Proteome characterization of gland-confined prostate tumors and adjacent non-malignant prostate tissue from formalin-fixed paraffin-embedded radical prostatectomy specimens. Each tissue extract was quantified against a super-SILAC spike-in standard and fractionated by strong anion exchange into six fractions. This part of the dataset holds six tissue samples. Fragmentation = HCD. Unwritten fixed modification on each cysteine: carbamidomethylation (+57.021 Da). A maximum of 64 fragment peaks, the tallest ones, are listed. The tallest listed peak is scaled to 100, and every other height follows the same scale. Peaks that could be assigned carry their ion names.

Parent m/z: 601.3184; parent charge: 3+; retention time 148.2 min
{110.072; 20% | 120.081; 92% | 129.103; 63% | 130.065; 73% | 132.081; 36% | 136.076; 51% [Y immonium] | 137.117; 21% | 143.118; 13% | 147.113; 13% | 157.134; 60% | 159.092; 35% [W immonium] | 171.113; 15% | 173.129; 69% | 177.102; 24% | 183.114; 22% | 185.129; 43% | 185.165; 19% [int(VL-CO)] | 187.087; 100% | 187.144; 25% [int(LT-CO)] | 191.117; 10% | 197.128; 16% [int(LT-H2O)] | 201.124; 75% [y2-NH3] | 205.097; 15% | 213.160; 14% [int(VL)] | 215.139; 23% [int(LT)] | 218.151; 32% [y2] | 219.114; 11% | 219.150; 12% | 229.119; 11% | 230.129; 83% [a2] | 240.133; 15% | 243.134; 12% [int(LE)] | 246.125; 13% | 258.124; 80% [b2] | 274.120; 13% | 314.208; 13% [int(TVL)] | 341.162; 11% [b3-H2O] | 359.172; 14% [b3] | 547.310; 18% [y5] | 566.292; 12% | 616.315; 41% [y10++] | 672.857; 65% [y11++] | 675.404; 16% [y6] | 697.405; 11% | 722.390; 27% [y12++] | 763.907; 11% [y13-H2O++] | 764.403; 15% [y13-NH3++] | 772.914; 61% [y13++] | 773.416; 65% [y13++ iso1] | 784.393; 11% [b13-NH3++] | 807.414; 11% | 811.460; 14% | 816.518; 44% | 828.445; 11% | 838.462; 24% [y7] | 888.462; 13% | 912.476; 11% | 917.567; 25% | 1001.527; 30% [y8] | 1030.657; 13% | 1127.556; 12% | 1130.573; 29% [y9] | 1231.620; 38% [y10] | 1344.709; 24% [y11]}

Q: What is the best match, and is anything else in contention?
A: AWTVLTEYYKSLEKA
Confidence in the match: 99%